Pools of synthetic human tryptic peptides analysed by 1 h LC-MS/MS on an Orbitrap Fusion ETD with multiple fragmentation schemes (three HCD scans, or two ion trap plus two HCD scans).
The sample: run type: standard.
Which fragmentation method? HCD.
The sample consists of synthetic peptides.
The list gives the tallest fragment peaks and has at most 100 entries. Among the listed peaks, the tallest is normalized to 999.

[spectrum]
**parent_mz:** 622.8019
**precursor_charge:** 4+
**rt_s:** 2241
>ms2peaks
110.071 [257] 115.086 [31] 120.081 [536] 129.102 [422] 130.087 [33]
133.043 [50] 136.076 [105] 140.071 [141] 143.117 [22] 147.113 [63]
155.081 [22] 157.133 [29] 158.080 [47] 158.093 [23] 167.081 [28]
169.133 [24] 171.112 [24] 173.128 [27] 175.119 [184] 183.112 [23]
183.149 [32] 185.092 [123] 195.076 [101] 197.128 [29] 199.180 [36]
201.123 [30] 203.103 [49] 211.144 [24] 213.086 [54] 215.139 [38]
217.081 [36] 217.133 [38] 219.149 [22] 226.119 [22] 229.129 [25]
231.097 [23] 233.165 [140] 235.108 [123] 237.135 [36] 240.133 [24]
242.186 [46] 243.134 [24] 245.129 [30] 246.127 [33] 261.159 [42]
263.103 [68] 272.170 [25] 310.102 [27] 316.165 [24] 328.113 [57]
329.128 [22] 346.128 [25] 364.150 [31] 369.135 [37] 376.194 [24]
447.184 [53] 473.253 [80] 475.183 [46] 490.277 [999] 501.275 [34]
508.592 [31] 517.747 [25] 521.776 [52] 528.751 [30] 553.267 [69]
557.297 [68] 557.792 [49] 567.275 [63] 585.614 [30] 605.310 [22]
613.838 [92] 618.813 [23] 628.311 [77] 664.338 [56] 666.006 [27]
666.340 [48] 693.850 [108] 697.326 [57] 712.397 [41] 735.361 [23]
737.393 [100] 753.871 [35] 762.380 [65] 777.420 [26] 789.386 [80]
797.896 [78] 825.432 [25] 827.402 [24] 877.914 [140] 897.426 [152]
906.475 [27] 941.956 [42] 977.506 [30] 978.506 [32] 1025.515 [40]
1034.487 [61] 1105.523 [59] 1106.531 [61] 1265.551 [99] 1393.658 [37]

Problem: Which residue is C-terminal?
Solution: That is arginine (R).

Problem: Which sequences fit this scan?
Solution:
1) ETDFLKC(cam)AHC(cam)LAPRPSDPFAR 0.99

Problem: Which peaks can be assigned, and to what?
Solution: 490.28 = y4+; 120.08 = imm F; 110.07 = imm H; 175.12 = y1+; 877.91 = y15++; 233.17 = FL-CO internal; 185.09 = PS internal; 235.11 = DF-CO internal; 693.85 = y12++; 613.84 = y11++; 789.39 = y7+; 473.25 = y8++; 797.90 = y14++; 628.31 = y16+++; 263.10 = DF internal; 557.30 = y10++; 762.38 = y13++; 567.28 = b14+++; 328.11 = b3-H2O+; 213.09 = b2-H2O+; 447.18 = SDPF internal; 521.78 = y9++; 133.04 = imm C(cam); 203.10 = a2+; 666.34 = y17+++ 13C; 242.19 = LK internal; 475.18 = b4-H2O+; 261.16 = FL internal; 941.96 = y16++; 1025.52 = y9-NH3+; 217.13 = PF-CO internal; 369.14 = C(cam)AH internal; 217.08 = TD internal; 753.87 = y13-NH3++; 508.59 = y13+++; 364.15 = TDF internal; 585.61 = y15+++; 245.13 = PF internal; 167.08 = PS-H2O internal; 666.01 = y17+++; 346.13 = b3+; 229.13 = y2-NH3+; 376.19 = y3-NH3+; 316.17 = PFA internal; 158.09 = y1-NH3+; 231.10 = b2+; 605.31 = y5+

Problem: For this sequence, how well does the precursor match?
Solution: The error is -0.1 ppm relative to the theoretical m/z of 622.8020.

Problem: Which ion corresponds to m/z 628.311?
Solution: That peak, m/z 628.311, is y16+++: the last 16 residues (KCAHCLAPRPSDPFAR), charge 3+.

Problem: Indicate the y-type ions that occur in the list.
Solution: y1, y4, y5, y7, y8, y9, y10, y11, y12, y13, y14, y15, y16 and y17.

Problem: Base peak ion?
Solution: The peak at m/z 490.277 is assigned to y4+, which represents the last 4 residues (PFAR), charge 1+.